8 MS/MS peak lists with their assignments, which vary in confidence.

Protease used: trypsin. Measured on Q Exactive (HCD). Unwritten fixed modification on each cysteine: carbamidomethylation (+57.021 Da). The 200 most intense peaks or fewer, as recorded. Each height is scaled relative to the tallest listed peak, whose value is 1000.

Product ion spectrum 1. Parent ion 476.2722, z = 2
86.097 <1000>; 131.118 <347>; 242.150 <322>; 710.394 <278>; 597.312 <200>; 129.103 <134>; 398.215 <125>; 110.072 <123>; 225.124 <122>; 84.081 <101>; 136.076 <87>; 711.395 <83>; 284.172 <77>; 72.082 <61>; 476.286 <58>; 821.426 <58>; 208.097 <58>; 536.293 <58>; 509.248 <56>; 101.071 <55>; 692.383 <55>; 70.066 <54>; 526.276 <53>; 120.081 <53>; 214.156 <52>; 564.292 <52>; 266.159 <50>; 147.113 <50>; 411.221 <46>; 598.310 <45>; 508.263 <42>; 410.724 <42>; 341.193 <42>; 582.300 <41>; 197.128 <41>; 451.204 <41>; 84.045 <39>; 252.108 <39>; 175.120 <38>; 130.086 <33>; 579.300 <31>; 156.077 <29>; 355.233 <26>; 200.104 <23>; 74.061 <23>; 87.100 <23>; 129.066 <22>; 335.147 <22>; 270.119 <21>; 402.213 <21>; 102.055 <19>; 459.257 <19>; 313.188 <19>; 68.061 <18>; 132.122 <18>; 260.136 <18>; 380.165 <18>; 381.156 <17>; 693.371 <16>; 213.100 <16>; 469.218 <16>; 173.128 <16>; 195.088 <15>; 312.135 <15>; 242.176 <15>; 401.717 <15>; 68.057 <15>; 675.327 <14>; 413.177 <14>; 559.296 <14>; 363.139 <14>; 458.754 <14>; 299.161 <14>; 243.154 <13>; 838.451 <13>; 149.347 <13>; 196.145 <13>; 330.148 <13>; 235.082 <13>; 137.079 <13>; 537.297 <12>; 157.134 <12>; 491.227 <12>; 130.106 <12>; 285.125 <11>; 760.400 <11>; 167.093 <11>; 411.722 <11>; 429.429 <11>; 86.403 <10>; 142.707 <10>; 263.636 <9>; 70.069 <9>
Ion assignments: y1 +K 147.113, y2 +H 284.172, y3 +G 341.193, y4 +G 398.215, y5 +Q 526.276, y6 +A 597.312, y6++ 299.161, y7 +L 710.394, y8 +Q 838.451, b2 +LQ 242.150, b3 +L 355.233, y1-H2O 129.103, y1-NH3 130.086, y2-H2O 266.159, y5-NH3 509.248, y7-NH3 693.371, y8-NH3 821.426, y8-NH3++ 411.221, b2-NH3 225.124, a2 214.156, internal GH-CO 167.093, internal GH 195.088, internal AQ 200.104, internal GGH 252.108, internal QLA 313.188, internal QGGH 380.165, imm. Q-NH3 84.045, imm. K-NH3 84.081, imm. L/I 86.097, imm. Q 101.071, imm. H 110.072, imm. L/I isotope 87.100, y1-H2O isotope 130.106, b2 isotope 243.154, y8-NH3++ isotope 411.722, y6 isotope 598.310, y7 isotope 711.395
Proposed peptide: LQLAQGGHK [0.99]

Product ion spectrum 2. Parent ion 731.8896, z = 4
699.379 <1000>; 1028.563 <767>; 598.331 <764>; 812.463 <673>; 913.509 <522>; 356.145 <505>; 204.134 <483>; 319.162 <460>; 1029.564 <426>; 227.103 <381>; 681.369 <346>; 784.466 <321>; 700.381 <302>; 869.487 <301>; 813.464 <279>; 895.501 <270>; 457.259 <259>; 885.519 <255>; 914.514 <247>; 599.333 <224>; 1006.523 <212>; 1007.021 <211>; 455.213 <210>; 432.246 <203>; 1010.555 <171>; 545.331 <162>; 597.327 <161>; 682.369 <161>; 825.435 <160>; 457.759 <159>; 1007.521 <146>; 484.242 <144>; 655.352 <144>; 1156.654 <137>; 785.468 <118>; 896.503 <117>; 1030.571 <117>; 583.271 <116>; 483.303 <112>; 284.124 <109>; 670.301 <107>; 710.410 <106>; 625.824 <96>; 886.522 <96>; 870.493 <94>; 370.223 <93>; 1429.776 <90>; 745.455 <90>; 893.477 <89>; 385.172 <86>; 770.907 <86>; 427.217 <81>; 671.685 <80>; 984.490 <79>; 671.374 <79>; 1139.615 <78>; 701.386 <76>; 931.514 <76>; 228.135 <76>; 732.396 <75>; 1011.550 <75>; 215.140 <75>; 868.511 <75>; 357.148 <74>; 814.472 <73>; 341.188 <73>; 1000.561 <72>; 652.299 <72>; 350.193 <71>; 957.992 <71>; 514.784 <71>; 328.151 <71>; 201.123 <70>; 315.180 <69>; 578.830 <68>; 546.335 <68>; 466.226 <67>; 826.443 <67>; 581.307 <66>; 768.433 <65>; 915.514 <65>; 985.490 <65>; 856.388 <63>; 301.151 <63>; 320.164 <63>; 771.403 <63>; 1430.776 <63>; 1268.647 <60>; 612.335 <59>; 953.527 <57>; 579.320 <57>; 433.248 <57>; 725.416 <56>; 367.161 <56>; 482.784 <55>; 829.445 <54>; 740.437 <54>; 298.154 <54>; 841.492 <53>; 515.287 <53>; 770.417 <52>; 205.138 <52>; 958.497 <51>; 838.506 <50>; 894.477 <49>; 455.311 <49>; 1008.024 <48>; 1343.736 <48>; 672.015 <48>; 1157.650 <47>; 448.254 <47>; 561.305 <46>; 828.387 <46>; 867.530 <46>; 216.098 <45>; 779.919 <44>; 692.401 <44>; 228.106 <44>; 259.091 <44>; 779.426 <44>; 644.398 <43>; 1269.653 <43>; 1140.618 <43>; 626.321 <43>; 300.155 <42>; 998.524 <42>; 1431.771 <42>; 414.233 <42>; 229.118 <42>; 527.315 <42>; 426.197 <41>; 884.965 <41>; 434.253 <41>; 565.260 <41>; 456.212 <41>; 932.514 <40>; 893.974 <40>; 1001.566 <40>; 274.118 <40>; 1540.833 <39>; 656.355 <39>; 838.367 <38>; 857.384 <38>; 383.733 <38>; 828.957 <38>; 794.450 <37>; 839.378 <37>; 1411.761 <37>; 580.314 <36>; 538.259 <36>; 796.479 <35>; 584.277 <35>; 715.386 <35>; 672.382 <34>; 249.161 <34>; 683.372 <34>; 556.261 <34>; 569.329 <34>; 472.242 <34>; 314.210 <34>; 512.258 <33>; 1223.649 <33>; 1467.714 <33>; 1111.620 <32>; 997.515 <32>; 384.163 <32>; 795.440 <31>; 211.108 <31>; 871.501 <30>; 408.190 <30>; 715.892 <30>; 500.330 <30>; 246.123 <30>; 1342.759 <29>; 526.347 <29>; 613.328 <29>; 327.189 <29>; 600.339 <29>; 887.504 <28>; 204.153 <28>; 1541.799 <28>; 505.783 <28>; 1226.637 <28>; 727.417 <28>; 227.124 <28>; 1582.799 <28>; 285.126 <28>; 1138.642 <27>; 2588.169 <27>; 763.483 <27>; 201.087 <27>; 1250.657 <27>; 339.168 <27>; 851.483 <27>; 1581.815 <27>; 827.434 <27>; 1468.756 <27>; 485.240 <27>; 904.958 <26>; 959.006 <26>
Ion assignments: y2 +GK 204.134, y3 +N[+0.9840] 319.162, y4 +L 432.246, y5 +L 545.331, y6 +V 644.398, y7 +T 745.455, y9 +GE 931.514, y10 +P 1028.563, y10++ 514.784, y11 +K 1156.654, y11++ 578.830, y12+++ +W 448.254, y13 +S 1429.776, y13++ 715.386, y14++ +Q 779.426, y15++ +V 828.957, y16++ +E 893.477, y17++ +E 957.992, y18++ +P 1006.523, b3 +RVN 370.223, b4 +L 483.303, b5 +D 598.331, b6 +T 699.379, b6++ 350.193, b7 +L 812.463, b8 +T 913.509, b8++ 457.259, b9 +P 1010.555, b9++ 505.783, b10 +E 1139.615, b11 +E 1268.647, b14 +VQS 1582.799, b17++ +WKP 997.515, y3-H2O 301.151, y4-H2O 414.233, y11-H2O 1138.642, y13-H2O 1411.761, y14-H2O++ 770.417, y14-NH3++ 770.907, y16-NH3++ 884.965, b5-H2O 580.314, b5-NH3 581.307, b6-H2O 681.369, b6-H2O++ 341.188, b7-H2O 794.450, b7-NH3 795.440, b8-H2O 895.501, b10-H2O++ 561.305, b11-H2O 1250.657, b11-H2O++ 625.824, a4 455.311, a7 784.466, a8 885.519, internal TV 201.123, internal TL 215.140, internal QS 216.098, internal PE 227.103, internal NL 228.135, internal LD 229.118, internal SW-CO 246.123, internal EE 259.091, internal SW 274.118, internal PGE 284.124, internal TVL 314.210, internal WK 315.180, internal TPE 328.151, internal PEE 356.145, internal PGET 385.172, internal PEEV 455.213, internal PGETV 484.242, internal PEEVQ 583.271, internal PGETVL 597.327, internal PEEVQS 670.301, y2 isotope 205.138, internal PE isotope 228.106, internal PGE isotope 285.126, y3 isotope 320.164, internal PEE isotope 357.148, y4 isotope 433.248, internal PEEV isotope 456.212, b8++ isotope 457.759, y10++ isotope 515.287, y5 isotope 546.335, internal PEEVQ isotope 584.277, b5 isotope 599.333, b5 2nd isotope 600.339, b11-H2O++ isotope 626.321, b6-H2O isotope 682.369, b6-H2O 2nd isotope 683.372, b6 isotope 700.381, b6 2nd isotope 701.386, y13++ isotope 715.892, y14-NH3++ isotope 771.403, a7 isotope 785.468, b7 isotope 813.464, b7 2nd isotope 814.472, a8 isotope 886.522, y16++ isotope 893.974, y16++ 2nd isotope 894.477, b8-H2O isotope 896.503, b8 isotope 914.514, b8 2nd isotope 915.514, y9 isotope 932.514, y17++ isotope 958.497, y17++ 2nd isotope 959.006, y18++ isotope 1007.021, y18++ 2nd isotope 1007.521, y18++ 3rd isotope 1008.024, b9 isotope 1011.550, y10 isotope 1029.564, y10 2nd isotope 1030.571, b10 isotope 1140.618, y11 isotope 1157.650, b11 isotope 1269.653, y13 isotope 1430.776, y13 2nd isotope 1431.771
Proposed peptide: RVNLDTLTPEEVQSWKPGETVLLN[+0.9840]GK [0.99]

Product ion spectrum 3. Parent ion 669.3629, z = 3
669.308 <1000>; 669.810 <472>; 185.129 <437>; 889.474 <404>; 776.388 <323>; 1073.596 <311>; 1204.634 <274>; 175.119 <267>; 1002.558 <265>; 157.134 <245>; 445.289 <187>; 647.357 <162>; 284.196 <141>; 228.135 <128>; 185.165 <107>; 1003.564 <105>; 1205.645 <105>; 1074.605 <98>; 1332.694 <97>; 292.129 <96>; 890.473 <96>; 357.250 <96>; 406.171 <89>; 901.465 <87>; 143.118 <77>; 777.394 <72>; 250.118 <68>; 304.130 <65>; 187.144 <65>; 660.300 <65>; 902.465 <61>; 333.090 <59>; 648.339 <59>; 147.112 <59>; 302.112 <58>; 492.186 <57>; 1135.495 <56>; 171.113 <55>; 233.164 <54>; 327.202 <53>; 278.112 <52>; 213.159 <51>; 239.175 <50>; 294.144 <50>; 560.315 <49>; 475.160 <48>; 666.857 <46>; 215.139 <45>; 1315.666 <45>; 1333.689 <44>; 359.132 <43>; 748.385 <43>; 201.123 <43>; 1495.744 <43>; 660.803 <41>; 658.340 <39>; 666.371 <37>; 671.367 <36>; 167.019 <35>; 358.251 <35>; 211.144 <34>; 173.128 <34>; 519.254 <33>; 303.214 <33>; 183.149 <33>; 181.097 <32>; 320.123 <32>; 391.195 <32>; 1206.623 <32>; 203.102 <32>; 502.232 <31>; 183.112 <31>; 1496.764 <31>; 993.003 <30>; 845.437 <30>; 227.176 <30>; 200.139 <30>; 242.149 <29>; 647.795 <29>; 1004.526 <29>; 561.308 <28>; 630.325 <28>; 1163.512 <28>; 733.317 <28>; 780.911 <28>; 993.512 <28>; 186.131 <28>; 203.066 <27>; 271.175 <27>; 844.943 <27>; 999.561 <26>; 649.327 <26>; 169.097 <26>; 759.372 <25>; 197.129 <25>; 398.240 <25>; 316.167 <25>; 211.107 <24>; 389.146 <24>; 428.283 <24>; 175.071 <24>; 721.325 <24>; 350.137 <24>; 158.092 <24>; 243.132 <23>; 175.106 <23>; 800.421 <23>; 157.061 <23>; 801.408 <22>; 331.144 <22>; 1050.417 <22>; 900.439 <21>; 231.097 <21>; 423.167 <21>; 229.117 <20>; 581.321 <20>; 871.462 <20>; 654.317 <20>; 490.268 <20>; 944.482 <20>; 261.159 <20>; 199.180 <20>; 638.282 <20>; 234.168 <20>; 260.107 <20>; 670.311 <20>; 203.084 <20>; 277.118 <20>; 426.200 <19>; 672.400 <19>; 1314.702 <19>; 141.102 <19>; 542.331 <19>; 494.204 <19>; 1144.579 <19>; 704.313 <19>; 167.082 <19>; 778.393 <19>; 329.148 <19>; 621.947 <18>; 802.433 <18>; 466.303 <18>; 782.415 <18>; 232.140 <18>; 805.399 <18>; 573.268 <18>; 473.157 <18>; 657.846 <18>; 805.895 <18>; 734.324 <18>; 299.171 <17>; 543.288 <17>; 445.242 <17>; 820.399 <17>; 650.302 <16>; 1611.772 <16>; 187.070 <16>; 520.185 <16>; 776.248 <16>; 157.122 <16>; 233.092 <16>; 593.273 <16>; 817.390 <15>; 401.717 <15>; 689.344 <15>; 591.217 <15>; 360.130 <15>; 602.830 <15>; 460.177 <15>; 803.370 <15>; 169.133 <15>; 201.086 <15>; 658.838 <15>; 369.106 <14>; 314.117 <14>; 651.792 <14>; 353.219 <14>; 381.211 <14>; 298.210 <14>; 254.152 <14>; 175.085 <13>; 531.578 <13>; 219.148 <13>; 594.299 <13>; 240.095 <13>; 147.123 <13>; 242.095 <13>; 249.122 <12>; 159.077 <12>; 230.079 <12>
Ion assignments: y1 +K 147.112, y4 +AAK[+27.9949] 445.289, y5 +D 560.315, y7 +ES 776.388, y8 +L 889.474, y8++ 445.242, y9 +L 1002.558, y10 +A 1073.596, y11 +M 1204.634, y11++ 602.830, y12 +Q 1332.694, y12++ 666.857, y13 +Y 1495.744, y13++ 748.385, y14++ +N 805.399, b2 +IA 185.129, b3 +V 284.196, b9 1004.526, y5-NH3 543.288, y6-NH3 630.325, y7-NH3 759.372, y8-H2O 871.462, y11-NH3++ 594.299, y12-H2O 1314.702, y12-NH3 1315.666, y12-H2O++ 657.846, y12-NH3++ 658.340, a2 157.134, internal AV-CO 143.118, internal AV 171.113, internal LL 227.176, internal LN 228.135, internal QM 260.107, internal QMA 331.144, internal AVLN 398.240, internal VLNY 490.268, b2 isotope 186.131, y12-NH3++ isotope 658.838, y7 isotope 777.394, y7 2nd isotope 778.393, y14++ isotope 805.895, y8 isotope 890.473, y9 isotope 1003.564, y10 isotope 1074.605, y11 isotope 1205.645, y12 isotope 1333.689
Proposed peptide: IAVLNYQMALLESDAAK[+27.9949]K [0.60] / IAVLNYQMALLESDAAKK[+27.9949] [0.05]

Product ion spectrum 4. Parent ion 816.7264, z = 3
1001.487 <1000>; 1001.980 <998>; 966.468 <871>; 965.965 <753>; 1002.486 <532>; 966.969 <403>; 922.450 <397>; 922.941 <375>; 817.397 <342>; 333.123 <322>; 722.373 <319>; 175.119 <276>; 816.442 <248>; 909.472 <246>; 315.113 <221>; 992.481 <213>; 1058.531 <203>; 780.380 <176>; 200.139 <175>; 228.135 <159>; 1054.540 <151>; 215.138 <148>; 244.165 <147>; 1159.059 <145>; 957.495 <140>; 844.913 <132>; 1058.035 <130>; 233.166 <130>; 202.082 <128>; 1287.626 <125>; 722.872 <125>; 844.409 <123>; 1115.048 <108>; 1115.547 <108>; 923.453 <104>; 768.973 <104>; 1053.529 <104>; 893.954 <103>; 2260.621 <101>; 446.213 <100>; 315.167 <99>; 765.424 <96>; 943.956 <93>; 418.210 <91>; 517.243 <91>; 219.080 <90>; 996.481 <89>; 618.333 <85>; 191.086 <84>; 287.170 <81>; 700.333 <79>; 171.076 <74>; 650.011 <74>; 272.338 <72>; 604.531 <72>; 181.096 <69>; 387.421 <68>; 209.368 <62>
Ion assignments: y1 +R 175.119, y18++ 1001.487, y19++ +I 1058.035, y20++ +N 1115.048, b2 +MS 219.080, b3 +N 333.123, y18-H2O++ 992.481, b3-H2O 315.113, a2 191.086, internal SNI 315.167, y18++ isotope 1001.980, y18++ 2nd isotope 1002.486, y19++ isotope 1058.531, y20++ isotope 1115.547
Proposed peptide: MSNILNPGRGVNM[+15.9949]GDGWETARR selected as M+1 [0.40] / MSNILNP[+15.9949]GRGVNMGDGWETARR selected as M+1 [0.10] / MSNILNPGRGVNMGDGW[+15.9949]ETARR selected as M+1 [0.05]

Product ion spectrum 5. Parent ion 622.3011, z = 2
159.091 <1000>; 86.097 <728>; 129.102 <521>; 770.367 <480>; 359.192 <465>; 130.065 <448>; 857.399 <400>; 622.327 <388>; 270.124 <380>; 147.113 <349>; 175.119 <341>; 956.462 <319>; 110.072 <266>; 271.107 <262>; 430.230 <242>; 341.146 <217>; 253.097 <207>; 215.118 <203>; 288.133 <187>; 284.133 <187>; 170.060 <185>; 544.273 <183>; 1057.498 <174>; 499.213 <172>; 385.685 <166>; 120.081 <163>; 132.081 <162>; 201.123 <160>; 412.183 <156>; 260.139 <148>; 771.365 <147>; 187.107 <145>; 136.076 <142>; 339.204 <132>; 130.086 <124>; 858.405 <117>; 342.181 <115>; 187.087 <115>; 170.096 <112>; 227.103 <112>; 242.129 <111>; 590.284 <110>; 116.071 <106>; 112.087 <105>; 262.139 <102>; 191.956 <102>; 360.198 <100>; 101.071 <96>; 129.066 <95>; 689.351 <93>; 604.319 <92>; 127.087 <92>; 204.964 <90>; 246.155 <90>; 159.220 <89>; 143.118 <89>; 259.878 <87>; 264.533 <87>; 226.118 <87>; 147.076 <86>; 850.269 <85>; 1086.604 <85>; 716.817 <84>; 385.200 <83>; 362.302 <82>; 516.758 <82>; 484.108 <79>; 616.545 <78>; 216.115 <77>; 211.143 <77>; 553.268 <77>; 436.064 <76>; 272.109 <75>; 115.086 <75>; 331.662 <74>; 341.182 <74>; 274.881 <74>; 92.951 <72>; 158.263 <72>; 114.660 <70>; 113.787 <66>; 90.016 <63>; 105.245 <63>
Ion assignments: y1 +K 147.113, y2 +D 262.139, y3 +P 359.192, y4 +A 430.230, y5 +N 544.273, y7 +PE 770.367, y7++ 385.685, y8 +S 857.399, y9 +V 956.462, b2 +WT 288.133, y1-H2O 129.102, y1-NH3 130.086, y3-H2O 341.182, b2-H2O 270.124, a2 260.139, internal PEN 341.146, internal PENA 412.183, imm. W 159.091, y3 isotope 360.198, y7 isotope 771.365, y8 isotope 858.405
Proposed peptide: WTVSPENAPDK [0.99]

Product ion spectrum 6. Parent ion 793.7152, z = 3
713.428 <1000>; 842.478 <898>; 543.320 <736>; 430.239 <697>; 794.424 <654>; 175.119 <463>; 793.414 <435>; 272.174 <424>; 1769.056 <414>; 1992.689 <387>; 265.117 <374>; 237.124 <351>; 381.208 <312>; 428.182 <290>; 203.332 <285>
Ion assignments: y1 +R 175.119, y2 +P 272.174, y4 +GT 430.239, y5 +L 543.320, y7 +GL 713.428, y8 +E 842.478, b2 +TY 265.117, b3 +Y 428.182, a2 237.124
Proposed peptide: TYYTTLWTGGN[+0.9840]GGYEGLLGTPR selected as M+1 [0.90]

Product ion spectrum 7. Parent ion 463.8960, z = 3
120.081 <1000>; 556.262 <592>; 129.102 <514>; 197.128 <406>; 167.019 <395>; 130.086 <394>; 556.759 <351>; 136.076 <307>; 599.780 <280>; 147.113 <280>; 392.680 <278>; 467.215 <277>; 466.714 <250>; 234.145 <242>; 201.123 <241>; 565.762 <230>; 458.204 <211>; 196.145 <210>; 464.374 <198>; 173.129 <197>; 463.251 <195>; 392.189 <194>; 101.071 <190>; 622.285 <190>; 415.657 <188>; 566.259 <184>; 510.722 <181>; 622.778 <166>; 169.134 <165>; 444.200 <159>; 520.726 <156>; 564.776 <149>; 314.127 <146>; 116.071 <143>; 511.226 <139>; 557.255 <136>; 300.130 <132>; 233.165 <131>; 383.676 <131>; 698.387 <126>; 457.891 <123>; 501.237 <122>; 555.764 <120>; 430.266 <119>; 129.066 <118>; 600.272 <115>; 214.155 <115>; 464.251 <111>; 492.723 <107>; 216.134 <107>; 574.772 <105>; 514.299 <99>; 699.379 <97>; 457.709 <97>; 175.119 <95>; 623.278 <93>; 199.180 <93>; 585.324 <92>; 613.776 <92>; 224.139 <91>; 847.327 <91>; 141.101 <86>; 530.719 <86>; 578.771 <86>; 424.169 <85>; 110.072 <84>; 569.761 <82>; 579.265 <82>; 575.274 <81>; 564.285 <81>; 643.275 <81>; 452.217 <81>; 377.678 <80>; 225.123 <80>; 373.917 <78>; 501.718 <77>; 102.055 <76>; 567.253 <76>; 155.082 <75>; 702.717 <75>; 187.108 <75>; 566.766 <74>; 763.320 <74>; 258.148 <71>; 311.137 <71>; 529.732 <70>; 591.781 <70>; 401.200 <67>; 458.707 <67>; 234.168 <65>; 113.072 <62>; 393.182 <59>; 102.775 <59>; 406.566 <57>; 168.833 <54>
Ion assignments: y1 +K 147.113, y2 +S 234.145, y4 +PV 430.266, y9++ 501.237, y10++ +F 574.772, b7 847.327, y1-H2O 129.102, y1-NH3 130.086, y2-H2O 216.134, y9-NH3++ 492.723, y10-H2O++ 565.762, b2-H2O 224.139, b2-NH3 225.123, a1 101.071, a2 214.155, precursor-H2O+++ 457.891, imm. F 120.081, imm. Y 136.076, y10-H2O++ isotope 566.259, y10-H2O++ 2nd isotope 566.766, y10++ isotope 575.274
Proposed peptide: QLFAEYGLPVSK with a calcium ion in place of two protons (+37.947 Da); the site is not settled [0.90]

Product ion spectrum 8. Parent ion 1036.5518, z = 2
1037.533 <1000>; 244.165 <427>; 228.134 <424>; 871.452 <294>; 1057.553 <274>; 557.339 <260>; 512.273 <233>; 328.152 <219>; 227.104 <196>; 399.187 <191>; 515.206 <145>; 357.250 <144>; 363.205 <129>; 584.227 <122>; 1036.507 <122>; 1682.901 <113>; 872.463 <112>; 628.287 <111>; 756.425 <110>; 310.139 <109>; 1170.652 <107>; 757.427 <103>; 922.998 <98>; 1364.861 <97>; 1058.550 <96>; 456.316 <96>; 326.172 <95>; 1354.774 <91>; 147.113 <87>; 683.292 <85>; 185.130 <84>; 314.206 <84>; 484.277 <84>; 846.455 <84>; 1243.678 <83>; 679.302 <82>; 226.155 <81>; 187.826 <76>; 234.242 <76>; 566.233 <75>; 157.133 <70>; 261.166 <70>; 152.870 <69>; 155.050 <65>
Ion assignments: y1 +K 147.113, y2 +P 244.165, y3 +L 357.250, y4 +V 456.316, y11 1170.652, y13 +AL 1354.774, y17++ 922.998, b3 +GGL 228.134, y2-H2O 226.155, internal PET-H2O 310.139, internal PET 328.152, internal PETA 399.187, internal PETAL 512.273
Proposed peptide: GGLYPETALVSVN[+0.9840]AQDVLPK [0.65] / GGLYPETALVSVNAQ[+0.9840]DVLPK [0.15]